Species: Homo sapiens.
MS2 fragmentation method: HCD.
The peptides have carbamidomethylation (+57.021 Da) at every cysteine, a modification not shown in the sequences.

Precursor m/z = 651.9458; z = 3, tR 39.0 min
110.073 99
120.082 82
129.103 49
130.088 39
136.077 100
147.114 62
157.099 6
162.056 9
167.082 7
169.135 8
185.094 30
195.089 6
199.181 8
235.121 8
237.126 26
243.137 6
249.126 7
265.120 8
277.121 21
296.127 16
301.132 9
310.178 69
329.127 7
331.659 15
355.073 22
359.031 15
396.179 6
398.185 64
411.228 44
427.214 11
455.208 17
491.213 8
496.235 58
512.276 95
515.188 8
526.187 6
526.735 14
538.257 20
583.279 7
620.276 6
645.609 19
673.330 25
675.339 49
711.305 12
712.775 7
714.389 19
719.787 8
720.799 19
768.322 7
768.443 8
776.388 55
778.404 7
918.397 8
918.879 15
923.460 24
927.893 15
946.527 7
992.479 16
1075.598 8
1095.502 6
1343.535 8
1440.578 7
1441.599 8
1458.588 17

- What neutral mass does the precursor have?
  Neutral mass = 3 × (m/z − 1.00728) = 1952.816 Da.

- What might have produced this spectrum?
  PYHPSECCFTYTTYK
Estimated confidence: 99%

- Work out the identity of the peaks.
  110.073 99 imm(H)
120.082 82 imm(F)
129.103 49 y1-H2O
130.088 39 y1-NH3
136.077 100 imm(Y)
147.114 62 y1
157.099 6 int(PS-CO)
162.056 9 ?
167.082 7 int(PS-H2O)
169.135 8 ?
185.094 30 int(PS)
195.089 6 ?
199.181 8 ?
235.121 8 int(HP)
237.126 26 int(TY-CO)
243.137 6 ?
249.126 7 int(FT)
265.120 8 int(TY)
277.121 21 ?
296.127 16 ?
301.132 9 int(YH)
310.178 69 y2
329.127 7 ?
331.659 15 ?
355.073 22 ?
359.031 15 ?
396.179 6 ?
398.185 64 b3
411.228 44 y3
427.214 11 ?
455.208 17 ?
491.213 8 ?
496.235 58 ?
512.276 95 y4
515.188 8 ?
526.187 6 ?
526.735 14 ?
538.257 20 ?
583.279 7 ?
620.276 6 ?
645.609 19 ?
673.330 25 ?
675.339 49 y5
711.305 12 ?
712.775 7 b11-H2O 2+
714.389 19 ?
719.787 8 ?
720.799 19 ?
768.322 7 ?
768.443 8 ?
776.388 55 y6
778.404 7 ?
918.397 8 ?
918.879 15 ?
923.460 24 y7
927.893 15 ?
946.527 7 ?
992.479 16 ?
1075.598 8 ?
1095.502 6 ?
1343.535 8 ?
1440.578 7 ?
1441.599 8 y11-H2O
1458.588 17 ?

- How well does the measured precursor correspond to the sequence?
  Using the theoretical m/z of 651.9431, one obtains an error of +4.2 ppm.

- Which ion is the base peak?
  m/z: 136.077 | Ion: imm(Y) | Description: the immonium ion of tyrosine